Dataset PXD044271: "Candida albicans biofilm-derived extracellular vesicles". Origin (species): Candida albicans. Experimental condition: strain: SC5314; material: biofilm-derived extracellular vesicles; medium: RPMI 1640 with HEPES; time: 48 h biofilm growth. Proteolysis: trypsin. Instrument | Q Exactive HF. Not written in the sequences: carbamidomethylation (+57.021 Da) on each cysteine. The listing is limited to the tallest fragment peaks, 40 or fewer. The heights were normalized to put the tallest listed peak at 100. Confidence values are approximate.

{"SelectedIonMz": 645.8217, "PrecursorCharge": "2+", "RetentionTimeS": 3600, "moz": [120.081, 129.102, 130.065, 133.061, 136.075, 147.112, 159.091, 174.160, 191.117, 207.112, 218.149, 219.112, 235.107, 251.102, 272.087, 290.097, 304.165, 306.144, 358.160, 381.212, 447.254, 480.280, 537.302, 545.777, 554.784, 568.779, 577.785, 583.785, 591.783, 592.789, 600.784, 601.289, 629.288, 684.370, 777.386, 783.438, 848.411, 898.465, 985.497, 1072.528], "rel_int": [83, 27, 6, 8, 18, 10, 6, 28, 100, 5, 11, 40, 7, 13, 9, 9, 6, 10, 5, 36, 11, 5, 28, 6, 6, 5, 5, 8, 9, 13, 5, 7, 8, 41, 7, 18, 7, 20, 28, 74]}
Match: AFSSDVFGVYAK (prob. 99%)
Modified residues: none
Molecular formula: C61H87N13O18
Intensity explained: 78%
Bonds covered: 10 of 11
Protein: Ornithine aminotransferase (CAR2, A0A1D8PL14)
Location: 85-96
Peak assignments:
- 191.117: a2
- 120.081: imm(F)
- 1072.528: y10
- 684.370: y6
- 219.112: b2
- 381.212: y3
- 537.302: y5
- 985.497: y9
- 129.102: y1-H2O
- 898.465: y8
- 783.438: y7
- 136.075: imm(Y)
- 218.149: y2
- 306.144: b3
- 147.112: y1
- 272.087: int(SSD-H2O)
- 290.097: int(SSD)
- 235.107: int(FS)
- 304.165: int(VFG)
- 207.112: int(FS-CO)
- 480.280: y4